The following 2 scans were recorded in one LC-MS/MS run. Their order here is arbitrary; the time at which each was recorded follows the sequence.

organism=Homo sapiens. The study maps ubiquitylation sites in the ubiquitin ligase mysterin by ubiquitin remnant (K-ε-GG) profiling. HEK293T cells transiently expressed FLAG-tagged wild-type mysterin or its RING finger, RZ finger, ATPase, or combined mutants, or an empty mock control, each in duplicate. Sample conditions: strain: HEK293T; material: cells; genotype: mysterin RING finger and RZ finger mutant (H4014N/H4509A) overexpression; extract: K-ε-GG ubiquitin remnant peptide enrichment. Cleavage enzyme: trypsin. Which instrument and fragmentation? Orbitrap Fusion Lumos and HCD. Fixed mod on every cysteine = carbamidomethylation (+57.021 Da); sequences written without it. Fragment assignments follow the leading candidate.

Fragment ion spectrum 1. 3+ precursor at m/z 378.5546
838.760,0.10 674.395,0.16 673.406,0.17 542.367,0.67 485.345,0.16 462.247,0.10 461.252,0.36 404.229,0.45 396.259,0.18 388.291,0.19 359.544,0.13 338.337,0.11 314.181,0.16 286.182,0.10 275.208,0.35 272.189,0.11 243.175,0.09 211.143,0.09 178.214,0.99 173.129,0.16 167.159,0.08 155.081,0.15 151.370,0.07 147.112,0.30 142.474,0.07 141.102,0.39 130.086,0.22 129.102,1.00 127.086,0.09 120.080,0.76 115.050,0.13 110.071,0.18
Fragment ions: immonium F at 120.080, int GP-CO at 127.086, y1-H2O at 129.102, y1-NH3 at 130.086, y1 at 147.112, int GP at 155.081, int PL at 211.143, y4 2+ at 243.175, y2 at 275.208, a2 at 286.182, b2 at 314.181, y3 at 388.291, int GPLK at 396.259, b3 at 461.252, y4 at 485.345, y5 at 542.367, y6 at 673.406
Peptide: K(+114.04)AFMGPLKK
Chance of being right: 99%
RT (min): 37.9

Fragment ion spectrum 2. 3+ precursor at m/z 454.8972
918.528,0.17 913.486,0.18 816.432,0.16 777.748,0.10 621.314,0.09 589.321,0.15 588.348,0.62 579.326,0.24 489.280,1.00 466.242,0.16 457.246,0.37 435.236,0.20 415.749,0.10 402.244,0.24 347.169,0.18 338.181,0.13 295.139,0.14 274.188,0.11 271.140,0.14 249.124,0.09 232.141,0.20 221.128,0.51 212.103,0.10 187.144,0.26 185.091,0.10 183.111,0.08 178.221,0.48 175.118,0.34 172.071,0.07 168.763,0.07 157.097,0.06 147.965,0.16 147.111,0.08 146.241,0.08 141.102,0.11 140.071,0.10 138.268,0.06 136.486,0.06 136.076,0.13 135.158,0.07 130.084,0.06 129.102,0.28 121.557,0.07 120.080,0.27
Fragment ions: immonium F at 120.080, y1 at 175.118, a2 at 221.128, y2 at 232.141, b2 at 249.124, y3 at 347.169, y7 2+ at 457.246, y6 at 816.432, y7 at 913.486
Peptide: TFNSPNLK(+114.04)DGR
Chance of being right: 99%
RT (min): 43.6